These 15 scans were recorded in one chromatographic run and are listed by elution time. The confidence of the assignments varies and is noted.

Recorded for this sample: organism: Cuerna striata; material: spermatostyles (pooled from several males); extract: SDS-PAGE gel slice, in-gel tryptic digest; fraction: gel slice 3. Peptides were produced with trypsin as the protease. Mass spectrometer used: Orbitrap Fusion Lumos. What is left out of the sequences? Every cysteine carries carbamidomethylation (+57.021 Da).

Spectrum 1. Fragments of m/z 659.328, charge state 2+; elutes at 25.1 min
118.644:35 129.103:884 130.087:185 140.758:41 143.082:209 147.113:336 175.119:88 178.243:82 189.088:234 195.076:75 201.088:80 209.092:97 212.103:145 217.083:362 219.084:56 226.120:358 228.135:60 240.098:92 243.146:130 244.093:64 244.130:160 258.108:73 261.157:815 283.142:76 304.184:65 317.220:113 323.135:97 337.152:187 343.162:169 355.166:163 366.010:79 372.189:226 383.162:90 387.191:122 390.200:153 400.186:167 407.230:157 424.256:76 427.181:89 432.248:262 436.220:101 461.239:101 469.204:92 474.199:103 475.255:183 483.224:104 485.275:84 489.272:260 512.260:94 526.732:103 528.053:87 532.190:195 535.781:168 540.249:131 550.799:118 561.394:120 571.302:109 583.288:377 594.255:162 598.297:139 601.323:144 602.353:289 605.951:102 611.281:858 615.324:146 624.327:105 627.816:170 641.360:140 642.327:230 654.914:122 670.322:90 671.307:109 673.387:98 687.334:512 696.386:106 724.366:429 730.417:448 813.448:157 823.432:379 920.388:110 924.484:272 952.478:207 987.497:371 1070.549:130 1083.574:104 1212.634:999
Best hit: no peptide assigned

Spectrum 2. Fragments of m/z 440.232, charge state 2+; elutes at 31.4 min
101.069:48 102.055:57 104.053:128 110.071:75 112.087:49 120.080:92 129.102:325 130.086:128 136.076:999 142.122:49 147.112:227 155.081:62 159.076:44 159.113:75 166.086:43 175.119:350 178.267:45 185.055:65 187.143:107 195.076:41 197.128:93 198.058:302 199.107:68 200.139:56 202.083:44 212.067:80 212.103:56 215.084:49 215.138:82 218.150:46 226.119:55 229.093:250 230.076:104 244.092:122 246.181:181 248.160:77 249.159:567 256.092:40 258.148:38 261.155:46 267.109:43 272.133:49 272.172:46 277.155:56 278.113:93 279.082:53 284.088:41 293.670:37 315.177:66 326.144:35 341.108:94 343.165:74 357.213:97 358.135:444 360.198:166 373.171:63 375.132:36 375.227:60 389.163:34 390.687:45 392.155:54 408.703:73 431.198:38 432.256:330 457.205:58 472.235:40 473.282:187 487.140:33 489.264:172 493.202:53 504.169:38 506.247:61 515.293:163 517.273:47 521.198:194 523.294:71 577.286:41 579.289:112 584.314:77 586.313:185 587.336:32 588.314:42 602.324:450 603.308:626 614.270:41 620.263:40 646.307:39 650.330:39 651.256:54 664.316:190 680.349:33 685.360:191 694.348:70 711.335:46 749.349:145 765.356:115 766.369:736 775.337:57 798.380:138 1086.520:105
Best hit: no confident match

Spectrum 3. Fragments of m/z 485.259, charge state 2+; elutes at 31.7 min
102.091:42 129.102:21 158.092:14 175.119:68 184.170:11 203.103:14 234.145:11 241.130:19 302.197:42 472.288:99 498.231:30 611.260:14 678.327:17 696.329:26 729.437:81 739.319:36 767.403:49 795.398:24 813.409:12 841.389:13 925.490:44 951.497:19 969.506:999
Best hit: (pyro)-QETRPTVR (almost certain)
Modifications: cyclisation to pyroglutamate on the N-terminus
Calculated mass: 968.5039 Da
Share of listed intensity explained: 83%
Bond coverage: 4 of 7
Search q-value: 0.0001
Stretches of unproven order: Q1-E2, T3-R4, P5-T6
Ion assignments: 158.09 is y1-NH3+, 175.12 is y1+, 472.29 is y4+, 498.23 is b4+, 678.33 is b6-H2O+, 696.33 is b6+, 729.44 is y6+, 767.40 is a7+, 795.40 is b7+, 969.51 is parent+

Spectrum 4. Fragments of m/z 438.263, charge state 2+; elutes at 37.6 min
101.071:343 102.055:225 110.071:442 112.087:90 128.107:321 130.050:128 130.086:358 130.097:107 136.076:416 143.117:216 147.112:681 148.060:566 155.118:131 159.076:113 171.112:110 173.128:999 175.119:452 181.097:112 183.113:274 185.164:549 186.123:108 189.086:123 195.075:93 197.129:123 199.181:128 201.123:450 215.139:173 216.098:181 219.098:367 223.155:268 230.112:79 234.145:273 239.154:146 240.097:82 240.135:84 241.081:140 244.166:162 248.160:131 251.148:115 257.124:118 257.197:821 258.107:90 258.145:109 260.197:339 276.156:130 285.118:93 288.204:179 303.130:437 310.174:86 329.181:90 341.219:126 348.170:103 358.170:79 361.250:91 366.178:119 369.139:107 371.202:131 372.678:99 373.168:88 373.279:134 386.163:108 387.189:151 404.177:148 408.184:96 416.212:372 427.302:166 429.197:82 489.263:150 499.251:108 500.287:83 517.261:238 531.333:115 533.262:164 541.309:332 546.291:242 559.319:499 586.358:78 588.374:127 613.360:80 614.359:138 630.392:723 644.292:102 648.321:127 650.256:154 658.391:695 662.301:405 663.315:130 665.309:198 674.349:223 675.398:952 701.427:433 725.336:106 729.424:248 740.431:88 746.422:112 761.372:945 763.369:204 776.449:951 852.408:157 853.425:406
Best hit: VTSSQIIK (more likely than not)
Ion assignments: 101.07 is Q immonium, 130.09 is y1-NH3+, 147.11 is y1+, 173.13 is a2+, 183.11 is b2-H2O+, 201.12 is b2+, 260.20 is y2+, 285.12 is internal SSQ-H2O, 303.13 is internal SSQ, 329.18 is internal SQI, 373.28 is y3+, 404.18 is internal TSSQ, 416.21 is internal SSQI, 588.37 is y5+, 675.40 is y6+, 729.42 is b7+, 776.45 is y7+

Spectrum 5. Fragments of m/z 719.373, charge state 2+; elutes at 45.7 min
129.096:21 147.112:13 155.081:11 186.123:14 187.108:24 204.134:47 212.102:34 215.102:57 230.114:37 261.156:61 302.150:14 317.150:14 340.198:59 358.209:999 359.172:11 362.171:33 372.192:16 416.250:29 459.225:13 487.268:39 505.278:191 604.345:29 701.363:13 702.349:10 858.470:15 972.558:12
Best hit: no peptide assigned

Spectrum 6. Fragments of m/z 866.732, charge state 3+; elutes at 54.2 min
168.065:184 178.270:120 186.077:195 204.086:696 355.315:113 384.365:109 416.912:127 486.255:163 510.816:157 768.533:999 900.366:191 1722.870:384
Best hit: no reliable match

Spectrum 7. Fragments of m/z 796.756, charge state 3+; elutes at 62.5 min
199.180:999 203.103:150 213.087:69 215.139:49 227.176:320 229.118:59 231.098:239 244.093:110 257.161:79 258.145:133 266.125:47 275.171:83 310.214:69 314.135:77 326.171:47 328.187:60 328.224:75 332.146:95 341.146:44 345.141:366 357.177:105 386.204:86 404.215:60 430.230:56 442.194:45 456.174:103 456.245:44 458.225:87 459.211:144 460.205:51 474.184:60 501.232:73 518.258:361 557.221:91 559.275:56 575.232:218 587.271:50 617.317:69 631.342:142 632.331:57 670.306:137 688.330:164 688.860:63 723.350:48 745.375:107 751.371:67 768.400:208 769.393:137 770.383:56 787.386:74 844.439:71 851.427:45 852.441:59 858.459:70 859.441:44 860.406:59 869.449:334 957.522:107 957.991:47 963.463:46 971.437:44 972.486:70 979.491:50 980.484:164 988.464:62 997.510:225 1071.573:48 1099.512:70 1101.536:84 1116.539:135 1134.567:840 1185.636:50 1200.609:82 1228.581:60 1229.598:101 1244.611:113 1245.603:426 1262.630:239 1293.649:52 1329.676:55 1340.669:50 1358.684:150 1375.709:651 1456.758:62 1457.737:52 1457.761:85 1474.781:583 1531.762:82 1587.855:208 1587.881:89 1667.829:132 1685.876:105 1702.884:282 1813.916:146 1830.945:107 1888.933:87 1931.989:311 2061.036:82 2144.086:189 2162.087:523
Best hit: IITETQDIVLQHQTHINEQK (almost certain)
Modifications: none
Calculated mass: 2387.2445 Da
Share of listed intensity explained: 74%
Bond coverage: 17 of 19
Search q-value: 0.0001
Stretches of unproven order: Q19-K20
Ion assignments: 199.18 is a2+, 203.10 is internal TE-CO, 213.09 is internal TE-H2O, 215.14 is internal IT, 227.18 is b2+, 229.12 is internal DI, 231.10 is internal TE, 244.09 is internal QD, 257.16 is y2-H2O+, 258.15 is y2-NH3+, 266.13 is internal QH, 275.17 is y2+, 310.21 is b3-H2O+, 314.14 is internal TET-H2O, 328.19 is internal DIV, 328.22 is b3+, 332.15 is internal TET, 345.14 is internal TQD, 357.18 is internal QDI, 386.20 is y3-H2O+, 404.22 is y3+, 456.25 is internal QDIV, 458.23 is internal TQDI, 460.21 is internal TETQ, 474.18 is internal ETQD, 501.23 is y4-NH3+, 518.26 is y4+, 559.28 is y9-NH3++, 631.34 is y5+, 751.37 is y6-NH3+, 768.40 is y6+, 869.45 is y7+, 957.99 is y16-NH3++, 979.49 is y8-H2O+, 980.48 is y8-NH3+, 997.51 is y8+, 1134.57 is y9+, 1244.61 is y10-H2O+, 1245.60 is y10-NH3+, 1262.63 is y10+, 1358.68 is y11-NH3+, 1375.71 is y11+, 1456.76 is y12-H2O+, 1457.76 is y12-NH3+, 1474.78 is y12+, 1587.86 is y13+, 1685.88 is y14-NH3+, 1702.88 is y14+, 1813.92 is y15-NH3+, 1830.95 is y15+, 1931.99 is y16+, 2061.04 is y17+, 2144.09 is y18-H2O+, 2162.09 is y18+

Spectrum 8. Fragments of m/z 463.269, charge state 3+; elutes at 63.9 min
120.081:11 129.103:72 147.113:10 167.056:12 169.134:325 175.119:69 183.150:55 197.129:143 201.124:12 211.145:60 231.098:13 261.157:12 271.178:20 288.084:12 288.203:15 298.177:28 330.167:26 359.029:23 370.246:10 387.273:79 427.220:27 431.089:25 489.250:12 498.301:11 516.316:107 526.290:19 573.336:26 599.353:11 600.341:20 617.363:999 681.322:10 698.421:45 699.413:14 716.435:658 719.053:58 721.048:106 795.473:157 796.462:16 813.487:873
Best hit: no reliable match

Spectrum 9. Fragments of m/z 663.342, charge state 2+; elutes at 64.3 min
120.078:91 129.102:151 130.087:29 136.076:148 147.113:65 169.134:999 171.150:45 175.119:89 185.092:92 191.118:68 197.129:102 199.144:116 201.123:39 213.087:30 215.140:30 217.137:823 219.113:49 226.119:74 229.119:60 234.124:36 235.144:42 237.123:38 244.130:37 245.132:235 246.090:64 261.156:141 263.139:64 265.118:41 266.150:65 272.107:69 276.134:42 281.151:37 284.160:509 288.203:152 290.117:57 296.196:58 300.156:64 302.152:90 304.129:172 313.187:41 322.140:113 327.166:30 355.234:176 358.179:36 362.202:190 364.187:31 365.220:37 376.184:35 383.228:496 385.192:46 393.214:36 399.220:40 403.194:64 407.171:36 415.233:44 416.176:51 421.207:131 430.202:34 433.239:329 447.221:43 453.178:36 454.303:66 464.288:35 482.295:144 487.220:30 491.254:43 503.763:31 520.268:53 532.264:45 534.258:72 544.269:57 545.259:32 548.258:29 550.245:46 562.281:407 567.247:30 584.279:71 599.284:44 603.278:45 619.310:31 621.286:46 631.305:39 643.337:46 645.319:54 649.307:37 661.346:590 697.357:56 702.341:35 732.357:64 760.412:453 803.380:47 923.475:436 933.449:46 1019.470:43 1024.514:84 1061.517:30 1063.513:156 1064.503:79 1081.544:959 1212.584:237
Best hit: LMGTYVVEATNK (almost certain)
Modifications: none
Calculated mass: 1324.6697 Da
Share of listed intensity explained: 59%
Bond coverage: 11 of 11
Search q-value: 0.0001
Stretches of unproven order: none
Ion assignments: 129.10 is y1-H2O+, 130.09 is y1-NH3+, 136.08 is Y immonium, 147.11 is y1+, 171.15 is internal VV-CO, 199.14 is internal VV, 201.12 is internal VE-CO, 217.14 is a2+, 229.12 is internal VE, 235.14 is internal YV-CO, 237.12 is internal TY-CO, 244.13 is y2-NH3+, 245.13 is b2+, 261.16 is y2+, 263.14 is internal YV, 265.12 is internal TY, 272.11 is internal MGT-H2O, 290.12 is internal MGT, 300.16 is internal VEA, 302.15 is b3+, 304.13 is internal GTY-H2O, 322.14 is internal GTY, 362.20 is y3+, 364.19 is internal TYV, 385.19 is b4-H2O+, 399.22 is internal VVEA, 403.19 is b4+, 415.23 is y4-H2O+, 416.18 is internal EATN, 421.21 is internal GTYV, 433.24 is y4+, 453.18 is internal MGTY, 503.76 is y9-H2O++, 532.26 is y10-H2O++, 544.27 is y5-H2O+, 545.26 is y5-NH3+, 548.26 is b5-H2O+, 562.28 is y5+, 643.34 is y6-H2O+, 661.35 is y6+, 760.41 is y7+, 923.48 is y8+, 1024.51 is y9+, 1064.50 is y10-NH3+, 1081.54 is y10+, 1212.58 is y11+

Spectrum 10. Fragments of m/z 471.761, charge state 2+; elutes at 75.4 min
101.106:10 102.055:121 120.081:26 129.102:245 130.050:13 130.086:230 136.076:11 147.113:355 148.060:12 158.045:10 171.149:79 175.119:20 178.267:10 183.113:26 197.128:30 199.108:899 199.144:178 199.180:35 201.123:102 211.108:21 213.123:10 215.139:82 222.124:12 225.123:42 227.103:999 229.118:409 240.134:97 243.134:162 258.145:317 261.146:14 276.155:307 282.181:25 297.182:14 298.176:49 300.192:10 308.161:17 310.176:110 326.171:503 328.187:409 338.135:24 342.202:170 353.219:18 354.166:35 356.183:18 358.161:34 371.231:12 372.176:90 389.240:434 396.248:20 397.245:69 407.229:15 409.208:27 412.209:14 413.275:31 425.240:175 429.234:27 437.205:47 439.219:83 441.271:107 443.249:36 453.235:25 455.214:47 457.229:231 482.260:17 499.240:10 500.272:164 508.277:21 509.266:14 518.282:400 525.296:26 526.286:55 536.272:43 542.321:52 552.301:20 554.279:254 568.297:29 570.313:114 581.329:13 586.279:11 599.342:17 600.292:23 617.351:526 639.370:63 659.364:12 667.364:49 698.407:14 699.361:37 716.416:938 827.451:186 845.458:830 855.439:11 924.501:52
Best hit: (pyro)-QLSLEIEK (about even) / (pyro)-QISLEIEK (about even)
I/L variants: identical fragment masses.
Ion assignments, taking the likeliest candidate: 101.11 is K immonium, 102.06 is E immonium, 129.10 is y1-H2O+, 130.09 is y1-NH3+, 147.11 is y1+, 197.13 is a2+, 225.12 is b2+, 258.15 is y2-H2O+, 276.16 is y2+, 354.17 is internal EIE-H2O, 371.23 is y3-H2O+, 372.18 is internal EIE, 389.24 is y3+, 397.25 is a4+, 407.23 is b4-H2O+, 425.24 is b4+, 443.25 is internal LSLE, 500.27 is y4-H2O+, 518.28 is y4+, 526.29 is a5+, 536.27 is b5-H2O+, 554.28 is b5+, 639.37 is a6+, 667.36 is b6+

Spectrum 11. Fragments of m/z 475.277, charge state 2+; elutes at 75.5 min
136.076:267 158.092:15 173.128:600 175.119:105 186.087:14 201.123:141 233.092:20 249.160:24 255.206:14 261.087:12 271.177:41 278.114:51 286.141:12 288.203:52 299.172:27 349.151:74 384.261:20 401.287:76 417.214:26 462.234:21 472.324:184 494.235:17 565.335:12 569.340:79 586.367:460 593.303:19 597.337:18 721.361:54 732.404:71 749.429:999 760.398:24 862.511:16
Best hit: unidentified

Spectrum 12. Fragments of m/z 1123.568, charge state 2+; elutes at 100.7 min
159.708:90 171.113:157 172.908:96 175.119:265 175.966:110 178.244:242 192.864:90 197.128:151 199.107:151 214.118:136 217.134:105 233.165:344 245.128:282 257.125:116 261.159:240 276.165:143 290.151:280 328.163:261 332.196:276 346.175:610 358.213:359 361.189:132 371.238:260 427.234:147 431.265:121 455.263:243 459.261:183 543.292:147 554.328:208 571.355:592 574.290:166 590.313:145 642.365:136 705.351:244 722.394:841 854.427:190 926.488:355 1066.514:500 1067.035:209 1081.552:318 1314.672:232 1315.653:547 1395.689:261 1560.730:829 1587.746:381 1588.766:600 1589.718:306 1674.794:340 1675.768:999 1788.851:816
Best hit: TPFLLSGTDYANLMPHELAR (highly likely)
Modifications: none
Calculated mass: 2245.1201 Da
Share of listed intensity explained: 27%
Bond coverage: 8 of 19
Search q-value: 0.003
Stretches of unproven order: T1-P2, G7-D9, Y10-M14, P15-A19
Ion assignments: 171.11 is a2+, 175.12 is y1+, 199.11 is b2+, 328.16 is b3-H2O+, 346.18 is b3+, 358.21 is internal PFL, 431.27 is a4+, 459.26 is b4+, 554.33 is b5-H2O+, 722.39 is y6+, 1314.67 is y11+, 1587.75 is y14+, 1674.79 is y15+

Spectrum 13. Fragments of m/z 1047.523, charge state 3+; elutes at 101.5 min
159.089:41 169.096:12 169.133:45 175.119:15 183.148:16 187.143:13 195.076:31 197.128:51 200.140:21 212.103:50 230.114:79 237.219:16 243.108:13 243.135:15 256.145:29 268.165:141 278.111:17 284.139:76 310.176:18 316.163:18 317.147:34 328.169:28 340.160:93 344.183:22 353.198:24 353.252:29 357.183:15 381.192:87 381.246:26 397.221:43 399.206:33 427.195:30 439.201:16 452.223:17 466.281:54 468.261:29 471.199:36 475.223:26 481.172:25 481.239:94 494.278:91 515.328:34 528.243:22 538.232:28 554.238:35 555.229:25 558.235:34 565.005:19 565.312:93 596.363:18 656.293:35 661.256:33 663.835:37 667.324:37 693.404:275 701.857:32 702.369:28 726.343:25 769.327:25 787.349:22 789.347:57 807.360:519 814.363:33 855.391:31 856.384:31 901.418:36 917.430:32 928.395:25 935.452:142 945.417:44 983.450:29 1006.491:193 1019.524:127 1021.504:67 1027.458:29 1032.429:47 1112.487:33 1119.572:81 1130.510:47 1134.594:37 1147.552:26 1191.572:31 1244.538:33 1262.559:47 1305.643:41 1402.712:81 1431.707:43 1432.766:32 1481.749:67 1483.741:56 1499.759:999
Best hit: TQSPNQMTIEMPVAIPPWIAKPNDGNYK (almost certain)
Modifications: none
Calculated mass: 3139.5471 Da
Share of listed intensity explained: 75%
Bond coverage: 15 of 27
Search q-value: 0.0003
Stretches of unproven order: T1-Q2, P4-N5, T8-E10, M11-I15, P22-D24, G25-N26, Y27-K28
Ion assignments: 159.09 is W immonium, 169.13 is internal PV-CO, 197.13 is internal PV, 200.14 is internal AK, 212.10 is b2-H2O+, 230.11 is b2+, 243.11 is internal NQ, 243.14 is internal IE, 256.15 is internal PW-CO, 268.17 is internal PVA, 278.11 is internal NY, 284.14 is internal PW, 310.18 is y2+, 317.15 is b3+, 328.17 is internal MPV, 340.16 is internal PNQ, 344.18 is internal TIE, 381.19 is internal PPW, 381.25 is internal PVAI, 397.22 is internal PWI, 399.21 is internal MPVA, 427.20 is internal QSPN, 468.26 is internal PWIA, 471.20 is internal PNQM, 475.22 is internal MTIE, 481.24 is y4+, 494.28 is internal IPPW, 528.24 is b5+, 565.31 is internal PPWIA, 656.29 is b6+, 661.26 is internal PNDGNY, 693.40 is internal PPWIAK, 701.86 is y12++, 769.33 is b7-H2O+, 787.35 is b7+, 789.35 is y7-H2O+, 807.36 is y7+, 917.43 is y8-H2O+, 935.45 is y8+, 983.45 is b9-H2O+, 1006.49 is y9+, 1112.49 is b10-H2O+, 1119.57 is y10+, 1130.51 is b10+, 1244.54 is b11-NH3+, 1305.64 is y11+, 1402.71 is y12+, 1481.75 is y13-H2O+, 1499.76 is y13+

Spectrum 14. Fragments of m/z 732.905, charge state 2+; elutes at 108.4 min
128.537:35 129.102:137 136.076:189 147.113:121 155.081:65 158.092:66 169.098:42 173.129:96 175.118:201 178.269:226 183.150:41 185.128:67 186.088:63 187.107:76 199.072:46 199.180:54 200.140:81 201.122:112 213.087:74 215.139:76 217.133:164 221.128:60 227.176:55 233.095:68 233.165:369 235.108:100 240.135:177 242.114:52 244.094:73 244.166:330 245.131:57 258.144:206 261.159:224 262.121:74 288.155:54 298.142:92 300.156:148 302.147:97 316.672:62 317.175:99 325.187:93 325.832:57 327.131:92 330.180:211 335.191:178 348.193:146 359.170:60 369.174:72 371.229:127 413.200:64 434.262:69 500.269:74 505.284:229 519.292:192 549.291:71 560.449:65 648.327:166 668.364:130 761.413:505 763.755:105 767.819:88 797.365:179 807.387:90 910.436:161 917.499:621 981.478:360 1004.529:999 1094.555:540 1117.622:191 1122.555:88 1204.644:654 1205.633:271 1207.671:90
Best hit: IFSLSGVLETVSGR (almost certain)
Modifications: none
Calculated mass: 1463.7984 Da
Share of listed intensity explained: 48%
Bond coverage: 8 of 13
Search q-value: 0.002
Stretches of unproven order: I1-F2, G6-V7, T10-G13
Ion assignments: 158.09 is y1-NH3+, 169.10 is internal VS-H2O, 173.13 is internal SL-CO, 175.12 is y1+, 187.11 is internal VS, 201.12 is internal SL, 233.17 is a2+, 235.11 is internal FS, 240.14 is internal LSG-H2O, 258.14 is internal LSG, 261.16 is b2+, 288.16 is internal SLS, 302.15 is y3-NH3+, 330.18 is b3-H2O+, 348.19 is b3+, 519.29 is y5+, 648.33 is y6+, 761.41 is y7+, 917.50 is y9+, 1004.53 is y10+, 1117.62 is y11+, 1204.64 is y12+

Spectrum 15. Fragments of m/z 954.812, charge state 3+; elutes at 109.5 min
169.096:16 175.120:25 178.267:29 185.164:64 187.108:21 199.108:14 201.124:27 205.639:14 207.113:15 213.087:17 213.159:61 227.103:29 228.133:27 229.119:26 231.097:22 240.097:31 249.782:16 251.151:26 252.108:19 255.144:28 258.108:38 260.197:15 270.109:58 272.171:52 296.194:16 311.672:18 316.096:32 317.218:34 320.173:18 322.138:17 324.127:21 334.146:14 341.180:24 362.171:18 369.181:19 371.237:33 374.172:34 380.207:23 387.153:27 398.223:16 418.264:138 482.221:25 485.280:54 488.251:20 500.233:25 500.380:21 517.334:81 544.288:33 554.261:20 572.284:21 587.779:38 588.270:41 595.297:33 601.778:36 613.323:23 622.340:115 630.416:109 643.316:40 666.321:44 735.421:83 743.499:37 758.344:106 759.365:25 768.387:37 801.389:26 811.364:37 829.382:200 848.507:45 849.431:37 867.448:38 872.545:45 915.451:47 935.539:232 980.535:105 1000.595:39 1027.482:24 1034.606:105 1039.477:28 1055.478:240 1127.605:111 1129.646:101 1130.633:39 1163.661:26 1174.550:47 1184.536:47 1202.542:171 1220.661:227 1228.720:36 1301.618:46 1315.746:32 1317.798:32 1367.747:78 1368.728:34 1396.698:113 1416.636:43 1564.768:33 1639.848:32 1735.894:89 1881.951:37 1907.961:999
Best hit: YAAIH(ox)ADAPEFVDMSVEQEILVTGIK (almost certain)
Modifications: oxidation on H5
Calculated mass: 2861.4157 Da
Share of listed intensity explained: 34%
Bond coverage: 19 of 25
Stretches of unproven order: Y1-H5, P9-E10, I25-K26
Ion assignments: 201.12 is y4-NH3++, 207.11 is a2+, 258.11 is internal ADA, 260.20 is y2+, 317.22 is y3+, 362.17 is internal FVD, 374.17 is internal PEF, 387.15 is internal EQE, 418.26 is y4+, 500.23 is internal EQEI, 517.33 is y5+, 544.29 is a5+, 572.28 is b5+, 588.27 is internal PEFVD, 601.78 is b11++, 630.42 is y6+, 643.32 is b6+, 743.50 is y7+, 758.34 is b7+, 801.39 is a8+, 811.36 is b8-H2O+, 829.38 is b8+, 872.55 is y8+, 1000.60 is y9+, 1027.48 is a10+, 1055.48 is b10+, 1129.65 is y10+, 1174.55 is a11+, 1184.54 is b11-H2O+, 1202.54 is b11+, 1228.72 is y11+, 1301.62 is b12+, 1315.75 is y12+, 1416.64 is b13+
Another precursor seems to contribute: LVTEVTSHLFPGDVFGEVSLLHNVPR, charge 3, m/z 954.84; its peaks: 175.12 is y1+, 213.16 is b2+, 272.17 is y2+, 371.24 is y3+, 485.28 is y4+, 622.34 is y5+, 735.42 is y6+, 848.51 is y7+, 935.54 is y8+, 980.54 is b9+, 1034.61 is y9+, 1127.61 is b10+, 1367.75 is y12+